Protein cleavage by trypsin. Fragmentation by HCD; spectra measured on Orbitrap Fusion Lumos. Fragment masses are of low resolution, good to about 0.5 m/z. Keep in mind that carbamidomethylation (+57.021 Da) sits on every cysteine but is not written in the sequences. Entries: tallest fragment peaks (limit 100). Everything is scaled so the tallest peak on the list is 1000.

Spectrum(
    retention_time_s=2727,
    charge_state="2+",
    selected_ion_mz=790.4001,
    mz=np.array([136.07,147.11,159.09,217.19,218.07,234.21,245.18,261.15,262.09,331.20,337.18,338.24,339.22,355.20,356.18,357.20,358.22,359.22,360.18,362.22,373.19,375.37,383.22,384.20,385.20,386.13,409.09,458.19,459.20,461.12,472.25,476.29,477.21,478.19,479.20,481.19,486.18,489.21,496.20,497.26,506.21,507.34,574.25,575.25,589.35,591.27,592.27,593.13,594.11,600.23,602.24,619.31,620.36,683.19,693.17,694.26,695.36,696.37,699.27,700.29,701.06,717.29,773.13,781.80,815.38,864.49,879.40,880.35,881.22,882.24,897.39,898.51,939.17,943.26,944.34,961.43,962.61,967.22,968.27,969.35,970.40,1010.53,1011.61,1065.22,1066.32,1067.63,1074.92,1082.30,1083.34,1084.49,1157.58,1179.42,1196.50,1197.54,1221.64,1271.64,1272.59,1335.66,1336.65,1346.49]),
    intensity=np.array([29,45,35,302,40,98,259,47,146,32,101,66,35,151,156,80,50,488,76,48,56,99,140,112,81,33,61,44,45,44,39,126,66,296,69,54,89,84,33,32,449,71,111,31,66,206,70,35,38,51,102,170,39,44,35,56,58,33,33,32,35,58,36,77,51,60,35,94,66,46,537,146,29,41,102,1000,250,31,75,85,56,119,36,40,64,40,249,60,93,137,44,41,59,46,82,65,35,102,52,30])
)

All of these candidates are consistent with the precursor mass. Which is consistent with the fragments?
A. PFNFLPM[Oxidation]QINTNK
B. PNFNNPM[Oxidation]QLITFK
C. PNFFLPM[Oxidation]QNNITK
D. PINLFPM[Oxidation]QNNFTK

A, sequence PFNFLPM[Oxidation]QINTNK.

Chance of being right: 0.99
What each peak is: {"961.43": "y8", "359.22": "b3", "506.21": "b4", "217.19": "a2", "478.19": "a4", "245.18": "b2", "962.61": "y8 M+1", "591.27": "a5", "619.31": "b5", "476.29": "y4", "602.24": "b5-NH3", "1335.66": "y11", "489.21": "b4-NH3", "1221.64": "y10", "360.18": "b3 M+1", "507.34": "b4 M+1", "589.35": "y5", "864.49": "y7", "1336.65": "y11 M+1", "362.22": "y3", "261.15": "y2", "459.20": "y4-NH3", "147.11": "y1", "458.19": "y4-H2O", "620.36": "b5 M+1", "331.20": "a3"}